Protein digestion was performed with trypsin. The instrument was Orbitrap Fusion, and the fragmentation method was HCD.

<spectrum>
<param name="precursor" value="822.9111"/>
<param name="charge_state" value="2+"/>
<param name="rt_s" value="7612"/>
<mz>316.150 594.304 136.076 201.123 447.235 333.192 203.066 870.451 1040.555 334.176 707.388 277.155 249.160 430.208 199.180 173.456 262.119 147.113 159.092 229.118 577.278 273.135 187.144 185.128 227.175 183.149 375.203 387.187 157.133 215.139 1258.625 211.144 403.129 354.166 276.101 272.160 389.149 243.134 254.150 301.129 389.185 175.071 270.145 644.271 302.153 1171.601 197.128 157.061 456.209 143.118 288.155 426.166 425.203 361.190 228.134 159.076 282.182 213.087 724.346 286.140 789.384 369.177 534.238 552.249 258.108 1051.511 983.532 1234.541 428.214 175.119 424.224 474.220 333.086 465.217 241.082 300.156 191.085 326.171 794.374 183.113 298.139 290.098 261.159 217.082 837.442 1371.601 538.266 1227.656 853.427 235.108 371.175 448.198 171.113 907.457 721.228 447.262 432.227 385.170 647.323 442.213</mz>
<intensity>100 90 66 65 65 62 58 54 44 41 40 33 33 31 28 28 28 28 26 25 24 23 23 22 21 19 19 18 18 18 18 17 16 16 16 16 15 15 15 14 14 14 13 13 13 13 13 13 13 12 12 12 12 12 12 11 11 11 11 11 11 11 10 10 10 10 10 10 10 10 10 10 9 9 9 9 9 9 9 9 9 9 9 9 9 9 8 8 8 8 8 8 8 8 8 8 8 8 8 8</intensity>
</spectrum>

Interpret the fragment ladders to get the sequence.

The precursor ion (m/z 822.9111, charge 2+) has a neutral mass of 1643.808 Da.

The y series goes from the C-terminus, and its starting value is water plus a proton (19.018):
y1 147.113: +128.095 = K
y2 333.192: +186.079 = W
y3 447.235: +114.043 = N
y4 594.304: +147.069 = F
y5 707.388: +113.084 = L/I
y6 870.451: +163.063 = Y
y7 983.532: +113.081 = L/I
y8 1040.555: +57.023 = G
y9 1171.601: +131.046 = M
y10 1258.625: +87.024 = S
Beyond the last y ion, up to the whole peptide (MH+): 386.19 = a stretch of undetermined residues

b fragments, read from the N-terminus, starting with one proton (1.007):
b2 203.066: +202.059 = a gap that may be A + M, or D + S (this step gives no order)
b3 316.150: +113.084 = L/I
b4 387.187: +71.037 = A
b5 474.220: +87.033 = S
b? 1051.511: +577.291 = a stretch of undetermined residues

These singly charged ions give only part of the sequence: (202.059 Da)LASMGLYLFNWK. Any L could be I.

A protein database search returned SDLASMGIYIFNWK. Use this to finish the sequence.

SD weighs 202.059, for the gap of 202.059.
Whole peptide: calculated 1643.802 Da, measured 1643.808.

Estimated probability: 99%
Fragment assignments: 316.150: b3, 594.304: y4, 136.076: imm Y, 201.123: internal DL-CO, 447.235: y3, 333.192: y2, 203.066: b2, 870.451: y6, 1040.555: y8, 334.176: internal GIY, 707.388: y5, 277.155: internal IY, 249.160: internal IY-CO, 430.208: y3-NH3, 262.119: internal FN, 147.113: y1, 159.092: imm W, 229.118: internal DL, 577.278: y4-NH3, 273.135: internal NW-CO, 185.128: internal LA, 375.203: internal IFN, 387.187: b4, 157.133: internal LA-CO, 1258.625: y10, 276.101: internal SMG, 272.160: internal LAS, 254.150: internal LAS-H2O, 301.129: internal NW, 389.185: internal SMGI, 175.071: a2, 644.271: b7-H2O, 302.153: internal MGI, 1171.601: y9, 456.209: b5-H2O, 143.118: internal GI-CO, 288.155: a3, 159.076: internal AS, 369.177: b4-H2O, 1051.511: b10, 983.532: y7, 424.224: internal YIF, 474.220: b5, 465.217: internal MGIY, 300.156: internal DLA, 298.139: b3-H2O, 261.159: internal IF, 538.266: internal YIFN, 853.427: y6-NH3, 448.198: internal FNW, 171.113: internal GI, 447.262: internal GIYI